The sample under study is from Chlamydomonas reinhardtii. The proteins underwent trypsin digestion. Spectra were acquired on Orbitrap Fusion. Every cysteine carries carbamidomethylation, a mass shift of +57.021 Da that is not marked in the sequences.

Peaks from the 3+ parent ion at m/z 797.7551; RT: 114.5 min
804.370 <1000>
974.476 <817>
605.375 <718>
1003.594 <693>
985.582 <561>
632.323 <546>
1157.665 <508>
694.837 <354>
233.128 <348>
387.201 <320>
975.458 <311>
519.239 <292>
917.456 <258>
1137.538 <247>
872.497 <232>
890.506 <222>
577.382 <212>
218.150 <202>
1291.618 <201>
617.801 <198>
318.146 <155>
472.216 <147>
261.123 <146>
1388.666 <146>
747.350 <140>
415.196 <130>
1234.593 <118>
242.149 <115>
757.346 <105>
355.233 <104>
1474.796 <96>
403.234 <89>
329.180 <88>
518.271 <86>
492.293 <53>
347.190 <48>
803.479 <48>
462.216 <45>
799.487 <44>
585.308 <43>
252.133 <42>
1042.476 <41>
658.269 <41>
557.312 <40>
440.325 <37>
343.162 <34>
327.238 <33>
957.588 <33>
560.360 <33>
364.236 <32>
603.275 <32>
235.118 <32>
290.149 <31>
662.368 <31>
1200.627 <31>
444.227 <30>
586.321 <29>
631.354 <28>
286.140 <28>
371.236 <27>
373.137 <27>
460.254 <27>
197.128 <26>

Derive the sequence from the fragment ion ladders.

Precursor: m/z 797.7551; charge: 3+; neutral mass: 2390.243 Da.

The y ladder begins at 19.018 (water plus a proton) and is read from the C-terminus:
y2 218.150: +199.132 = maybe A + K; order not shown
y3 347.190: +129.040 = E
y4 462.216: +115.026 = D
y5 519.239: +57.023 = G
y6 632.323: +113.084 = L/I
y7 747.350: +115.027 = D
y8 804.370: +57.020 = G
y9 917.456: +113.086 = L/I
y10 974.476: +57.020 = G
y11 1137.538: +163.062 = Y
y12 1234.593: +97.055 = P
y13 1291.618: +57.025 = G
y14 1388.666: +97.048 = P
MH+ - last y ion: 1002.58 = an unread stretch

b-ion ladder, read starting at the N-terminus, from a single proton (1.007):
b 242.149: +241.142 = maybe L/I + Q; order not shown
b 355.233: +113.084 = L/I
b 605.375: +250.142 = maybe H + L/I; order not shown
b 803.479: +198.104 = maybe P + T; order not shown
b 890.506: +87.027 = S
b 1003.594: +113.088 = L/I
b 1157.665: +154.071 = maybe G + P; order not shown
b 1474.796: +317.131 = maybe M + W; order not shown

Partial sequence: [241.142 Da]L[250.142 Da][198.104 Da]SLPGPYGLGDLGDE[199.132 Da]. Each L may be isoleucine.

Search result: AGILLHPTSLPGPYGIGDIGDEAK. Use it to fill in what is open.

AGI accounts for the 241.142 gap (calc. 241.143).
LH accounts for the 250.142 gap (calc. 250.143).
PT accounts for the 198.104 gap (calc. 198.100).
AK accounts for the 199.132 gap (calc. 199.132).
Calculated mass 2390.248 Da; observed 2390.243 Da.

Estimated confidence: 98%
Annotated peaks:
m/z 218.150: y2
m/z 347.190: y3
m/z 462.216: y4
m/z 519.239: y5
m/z 632.323: y6
m/z 747.350: y7
m/z 804.370: y8
m/z 917.456: y9
m/z 974.476: y10
m/z 1137.538: y11
m/z 1234.593: y12
m/z 617.801: y12++
m/z 1291.618: y13
m/z 1388.666: y14
m/z 694.837: y14++
m/z 242.149: b3
m/z 355.233: b4
m/z 605.375: b6
m/z 803.479: b8
m/z 890.506: b9
m/z 1003.594: b10
m/z 1157.665: b12
m/z 1474.796: b15
m/z 329.180: y3-H2O
m/z 872.497: b9-H2O
m/z 985.582: b10-H2O
m/z 327.238: a4
m/z 577.382: a6
m/z 233.128: int(PY-CO)
m/z 235.118: int(HP)
m/z 252.133: int(PGP)
m/z 261.123: int(PY)
m/z 286.140: int(PTS)
m/z 318.146: int(GPY)
m/z 343.162: int(GIGD)
m/z 364.236: int(LLH)
m/z 373.137: int(GDEA)
m/z 415.196: int(PGPY)
m/z 472.216: int(PGPYG)
m/z 603.275: int(PYGIGD)